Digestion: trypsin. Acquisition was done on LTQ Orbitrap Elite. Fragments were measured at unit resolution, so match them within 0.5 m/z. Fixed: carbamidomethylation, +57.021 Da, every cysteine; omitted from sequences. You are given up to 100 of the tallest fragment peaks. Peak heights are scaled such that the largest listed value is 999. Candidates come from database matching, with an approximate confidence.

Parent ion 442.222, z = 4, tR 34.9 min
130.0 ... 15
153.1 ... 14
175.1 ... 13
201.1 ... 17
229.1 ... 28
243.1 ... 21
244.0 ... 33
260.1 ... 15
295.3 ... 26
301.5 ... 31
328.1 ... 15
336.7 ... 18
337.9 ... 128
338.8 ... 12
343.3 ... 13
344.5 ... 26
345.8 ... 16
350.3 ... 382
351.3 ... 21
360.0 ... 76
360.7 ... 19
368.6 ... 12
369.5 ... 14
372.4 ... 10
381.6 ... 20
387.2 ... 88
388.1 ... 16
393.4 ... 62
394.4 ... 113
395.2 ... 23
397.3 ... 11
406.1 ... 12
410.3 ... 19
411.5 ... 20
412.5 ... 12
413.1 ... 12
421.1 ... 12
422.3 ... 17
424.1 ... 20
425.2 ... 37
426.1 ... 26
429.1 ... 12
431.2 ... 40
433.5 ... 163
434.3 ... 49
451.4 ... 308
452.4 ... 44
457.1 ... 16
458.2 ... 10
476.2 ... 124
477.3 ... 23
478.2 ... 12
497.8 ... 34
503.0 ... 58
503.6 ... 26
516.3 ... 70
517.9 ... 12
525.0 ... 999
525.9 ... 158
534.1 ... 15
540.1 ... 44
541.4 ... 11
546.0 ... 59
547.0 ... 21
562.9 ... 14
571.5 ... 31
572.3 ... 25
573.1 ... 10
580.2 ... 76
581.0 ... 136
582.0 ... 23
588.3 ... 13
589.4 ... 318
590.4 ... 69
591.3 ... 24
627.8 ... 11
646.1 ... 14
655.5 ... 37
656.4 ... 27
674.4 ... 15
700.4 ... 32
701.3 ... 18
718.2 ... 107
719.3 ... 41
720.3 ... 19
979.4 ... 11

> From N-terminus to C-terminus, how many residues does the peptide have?
Residues: 14.

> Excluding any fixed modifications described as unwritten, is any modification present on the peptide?
None to report.

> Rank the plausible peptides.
{"MQTDLEFNLSHFKR": "99%"}

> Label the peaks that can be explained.
- b2-NH3, 243.1
- y5^2+, 337.9
- y8^3+, 350.3
- y9-H2O^3+, 387.2
- y6^2+, 394.4
- b7^2+, 433.5
- y7^2+, 451.4
- b4, 476.2
- b4 13C, 477.3
- y8^2+, 525.0
- y9^2+ or b5, 589.4
- b6-H2O, 700.4
- b6-H2O 13C, 701.3
- b6, 718.2
- b6 13C, 719.3